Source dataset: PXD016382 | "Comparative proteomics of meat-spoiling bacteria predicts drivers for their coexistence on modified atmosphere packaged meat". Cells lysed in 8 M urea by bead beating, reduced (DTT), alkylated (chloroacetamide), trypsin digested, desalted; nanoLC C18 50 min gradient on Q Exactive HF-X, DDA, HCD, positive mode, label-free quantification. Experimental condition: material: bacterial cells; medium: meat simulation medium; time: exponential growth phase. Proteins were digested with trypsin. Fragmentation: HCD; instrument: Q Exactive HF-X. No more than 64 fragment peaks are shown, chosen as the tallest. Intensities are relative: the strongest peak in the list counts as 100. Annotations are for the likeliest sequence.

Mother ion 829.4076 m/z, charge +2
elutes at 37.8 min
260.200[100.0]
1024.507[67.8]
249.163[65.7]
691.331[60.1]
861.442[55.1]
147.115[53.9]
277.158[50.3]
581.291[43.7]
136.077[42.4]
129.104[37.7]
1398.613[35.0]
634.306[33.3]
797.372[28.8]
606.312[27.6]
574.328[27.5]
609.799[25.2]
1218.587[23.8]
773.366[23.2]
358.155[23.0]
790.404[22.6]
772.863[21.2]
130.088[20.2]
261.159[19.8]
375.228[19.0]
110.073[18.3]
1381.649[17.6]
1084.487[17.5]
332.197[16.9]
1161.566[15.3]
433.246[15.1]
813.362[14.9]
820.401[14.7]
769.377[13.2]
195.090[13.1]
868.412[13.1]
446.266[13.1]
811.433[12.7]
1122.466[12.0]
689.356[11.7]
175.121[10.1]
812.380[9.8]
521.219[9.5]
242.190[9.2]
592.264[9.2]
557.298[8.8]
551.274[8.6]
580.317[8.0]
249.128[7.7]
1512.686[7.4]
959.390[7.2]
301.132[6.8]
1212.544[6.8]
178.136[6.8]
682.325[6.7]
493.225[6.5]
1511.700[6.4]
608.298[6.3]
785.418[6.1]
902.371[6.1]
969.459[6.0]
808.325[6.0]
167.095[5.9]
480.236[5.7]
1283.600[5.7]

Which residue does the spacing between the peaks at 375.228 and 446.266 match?
The gap equals 71.038 and corresponds to alanine (A), which has a residue mass of 71.037.

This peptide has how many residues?
14 residues long.

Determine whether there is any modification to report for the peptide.
Modifications to report: none.

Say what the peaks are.
110.073 Imm-H; 129.104 y1-H2O; 130.088 y1-NH3; 136.077 Imm-Y; 147.115 y1; 167.095 internal GH-CO; 195.090 internal GH; 242.190 y2-H2O; 249.163 a2; 260.200 y2; 277.158 b2; 301.132 internal HY; 358.155 internal YGH; 375.228 y3; 446.266 y4; 521.219 internal YYGH; 557.298 y5-NH3; 574.328 y5; 581.291 y10^2; 606.312 a5; 609.799 y11^2; 634.306 b5; 682.325 y12-H2O^2; 689.356 y6; 691.331 y12^2; 769.377 a6; 772.863 y13^2; 773.366 y13^2+i; 790.404 y7; 797.372 b6; 820.401 parent-H2O^2; 861.442 y8; 868.412 b7; 969.459 b8; 1024.507 y9; 1084.487 b9; 1161.566 y10; 1212.544 b10; 1218.587 y11; 1381.649 y12; 1398.613 b12; 1511.700 b13

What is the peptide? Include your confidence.
LYYGHYATDQADLK (confidence 0.99)

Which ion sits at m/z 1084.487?
The peak at m/z 1084.487 belongs to b9, i.e. the first 9 residues (LYYGHYATD), charge 1+.

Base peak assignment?
m/z 260.200 is y2: the last 2 residues (LK), charge 1+.

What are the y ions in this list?
y1, y2, y3, y4, y5, y6, y7, y8, y9, y10, y11, y12 and y13.